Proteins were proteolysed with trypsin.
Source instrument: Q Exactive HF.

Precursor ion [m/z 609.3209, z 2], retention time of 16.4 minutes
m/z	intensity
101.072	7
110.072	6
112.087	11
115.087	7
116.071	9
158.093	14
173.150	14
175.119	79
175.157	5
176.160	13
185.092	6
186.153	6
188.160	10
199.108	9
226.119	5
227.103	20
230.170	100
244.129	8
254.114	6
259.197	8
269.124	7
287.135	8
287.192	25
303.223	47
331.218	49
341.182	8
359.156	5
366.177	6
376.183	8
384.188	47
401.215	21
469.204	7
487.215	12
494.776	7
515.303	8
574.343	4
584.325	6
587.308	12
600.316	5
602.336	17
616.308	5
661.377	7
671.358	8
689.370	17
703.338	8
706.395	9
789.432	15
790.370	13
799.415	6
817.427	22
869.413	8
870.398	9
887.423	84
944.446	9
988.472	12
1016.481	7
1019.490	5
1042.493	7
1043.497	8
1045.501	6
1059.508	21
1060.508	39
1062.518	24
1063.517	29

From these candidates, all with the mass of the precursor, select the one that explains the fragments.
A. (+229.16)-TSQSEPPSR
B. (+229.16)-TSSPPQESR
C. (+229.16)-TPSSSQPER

Option: C; peptide: (+229.16)-TPSSSQPER. Per candidate, the matched b and y ions number 3 for A, 5 for B and 11 for C.

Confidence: confident
Assigned peaks:
imm Q 101.07
imm R-NH3 112.09
y1-NH3 158.09
y1 175.12
int. PS 185.09
int. PE-CO 199.11
int. QP 226.12
int. PE 227.10
tag ion 230.17
y2-NH3 287.14
a1 303.22
b1 331.22
int. PSSS 359.16
y3-NH3 384.19
y3 401.22
int. PSSSQ 487.22
b3 515.30
a4 574.34
b4-H2O 584.33
precursor-H2O++ 600.32
b4 602.34
y5 616.31
a5 661.38
b5-H2O 671.36
b5 689.37
y6 703.34
a6 789.43
y7 790.37
b6-H2O 799.42
b6 817.43
y8-H2O 869.41
y8-NH3 870.40
y8 887.42